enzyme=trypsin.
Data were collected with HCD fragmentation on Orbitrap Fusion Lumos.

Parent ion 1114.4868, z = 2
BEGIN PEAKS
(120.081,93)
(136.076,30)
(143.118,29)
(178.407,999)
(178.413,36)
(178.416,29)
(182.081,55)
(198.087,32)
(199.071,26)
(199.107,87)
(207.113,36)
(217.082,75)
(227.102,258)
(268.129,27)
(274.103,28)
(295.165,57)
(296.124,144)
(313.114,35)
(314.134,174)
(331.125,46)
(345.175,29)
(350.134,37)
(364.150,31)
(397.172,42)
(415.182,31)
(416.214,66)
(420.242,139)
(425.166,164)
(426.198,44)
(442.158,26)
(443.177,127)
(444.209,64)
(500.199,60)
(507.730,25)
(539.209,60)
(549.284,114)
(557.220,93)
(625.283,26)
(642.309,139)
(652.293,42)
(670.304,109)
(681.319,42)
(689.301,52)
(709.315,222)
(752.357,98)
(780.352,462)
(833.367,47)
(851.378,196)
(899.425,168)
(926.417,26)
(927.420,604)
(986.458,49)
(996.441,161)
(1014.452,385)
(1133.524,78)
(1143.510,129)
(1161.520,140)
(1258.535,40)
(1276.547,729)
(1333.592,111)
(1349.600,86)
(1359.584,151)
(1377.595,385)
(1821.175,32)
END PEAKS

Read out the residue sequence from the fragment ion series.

Taking the precursor at m/z 1114.4868 with its charge of 2+, we get a neutral mass of 2226.959 Da.

y series, reading in from the C-terminus, initial value water plus a proton (19.018):
y1 182.081: +163.063 = Y
y2 295.165: +113.084 = L/I
y? 625.283: +330.118 = an unread stretch
y? 851.378: +226.095 = maybe E + P; order not shown
Taking the last y ion from MH+ leaves 1376.59 = an unread stretch

Reading the b ions from the N-terminus, with a proton (1.007) as the start:
b1 420.242: +419.235 = D with the terminal +304.21
b2 549.284: +129.042 = E
b3 709.315: +160.031 = C(+57.02)
b4 780.352: +71.037 = A
b5 927.420: +147.068 = F
b6 1014.452: +87.032 = S
b7 1161.520: +147.068 = F
b8 1276.547: +115.027 = D
b9 1377.595: +101.048 = T

Partial sequence: [TMTpro]-DEC[Carbamidomethyl]AFSFDT(226.095 Da)(330.118 Da)LY. Read L as L or I.

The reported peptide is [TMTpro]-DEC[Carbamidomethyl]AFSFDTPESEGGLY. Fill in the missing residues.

- PE: calculated 226.095, observed 226.095
- SEGG: calculated 330.118, observed 330.118
Its calculated mass is 2226.959 Da, and the precursor gives 2226.959.

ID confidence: confident
Identified fragments:
mz,ion
120.08,Imm-F
136.08,Imm-Y
182.08,y1
199.07,int. DT-H2O
199.11,int. TP
217.08,int. DT
227.10,int. PE
274.10,int. SEG
295.17,y2
296.12,int. DTP-H2O
314.13,int. DTP
331.13,int. SEGG
350.13,int. SFD
364.15,int. FDT
415.18,int. TPES
420.24,b1
443.18,int. DTPE
500.20,int. PESEG
549.28,b2
557.22,int. PESEGG
625.28,y6
681.32,a3
709.32,b3
752.36,a4
780.35,b4
833.37,y8-H2O
851.38,y8
899.43,a5
927.42,b5
986.46,a6
996.44,b6-H2O
1014.45,b6
1133.52,a7
1143.51,b7-H2O
1161.52,b7
1258.54,b8-H2O
1276.55,b8
1349.60,a9
1359.58,b9-H2O
1377.60,b9